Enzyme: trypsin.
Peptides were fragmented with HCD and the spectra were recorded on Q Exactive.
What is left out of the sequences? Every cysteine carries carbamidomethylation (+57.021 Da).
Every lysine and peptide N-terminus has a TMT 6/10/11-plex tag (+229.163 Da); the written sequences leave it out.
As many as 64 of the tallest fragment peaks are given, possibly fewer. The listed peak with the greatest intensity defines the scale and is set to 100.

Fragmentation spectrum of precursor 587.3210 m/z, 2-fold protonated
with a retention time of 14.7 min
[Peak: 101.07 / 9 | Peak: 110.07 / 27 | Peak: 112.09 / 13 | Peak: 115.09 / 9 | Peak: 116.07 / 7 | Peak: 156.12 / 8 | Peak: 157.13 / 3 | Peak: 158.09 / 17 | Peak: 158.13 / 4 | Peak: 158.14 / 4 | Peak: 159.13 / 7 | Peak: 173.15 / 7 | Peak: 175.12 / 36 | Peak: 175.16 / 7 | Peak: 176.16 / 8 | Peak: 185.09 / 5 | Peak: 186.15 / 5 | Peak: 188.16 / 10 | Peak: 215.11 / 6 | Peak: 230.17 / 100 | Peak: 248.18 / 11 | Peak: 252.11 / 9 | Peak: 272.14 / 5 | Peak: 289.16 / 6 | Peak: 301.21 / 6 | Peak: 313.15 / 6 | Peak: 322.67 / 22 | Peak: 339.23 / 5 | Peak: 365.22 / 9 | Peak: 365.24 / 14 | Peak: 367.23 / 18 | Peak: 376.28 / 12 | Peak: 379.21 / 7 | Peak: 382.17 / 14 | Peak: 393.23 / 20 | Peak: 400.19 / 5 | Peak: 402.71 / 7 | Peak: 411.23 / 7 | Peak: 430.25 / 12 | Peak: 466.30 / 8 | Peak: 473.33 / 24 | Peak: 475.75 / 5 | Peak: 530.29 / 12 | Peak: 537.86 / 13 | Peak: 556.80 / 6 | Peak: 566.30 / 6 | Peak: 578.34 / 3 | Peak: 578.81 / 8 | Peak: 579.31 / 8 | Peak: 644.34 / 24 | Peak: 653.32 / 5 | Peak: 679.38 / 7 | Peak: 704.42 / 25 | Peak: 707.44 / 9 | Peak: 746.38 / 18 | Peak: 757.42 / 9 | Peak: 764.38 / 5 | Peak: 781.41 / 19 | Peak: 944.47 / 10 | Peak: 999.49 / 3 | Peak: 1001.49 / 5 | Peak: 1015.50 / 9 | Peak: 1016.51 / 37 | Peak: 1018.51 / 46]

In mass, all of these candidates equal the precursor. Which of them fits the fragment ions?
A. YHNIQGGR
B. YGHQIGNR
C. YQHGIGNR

The answer is A. In terms of matched b and y ions, the counts are 8 for A, 4 for B and 4 for C.

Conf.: 99%
Fragment matches: 230.17 intact tag, 175.12 y1, 110.07 Imm-H, 644.34 b3, 393.23 b1, 781.41 y7, 158.09 y1-NH3, 365.24 a1, 112.09 Imm-R-NH3, 530.29 b2, 101.07 Imm-Q, 757.42 b4, 579.31 p-NH3++ 13C, 578.81 p-NH3++, 379.21 b4++, 289.16 y3, 215.11 y2-NH3, 400.19 y4-NH3, 764.38 y7-NH3, 272.14 y3-NH3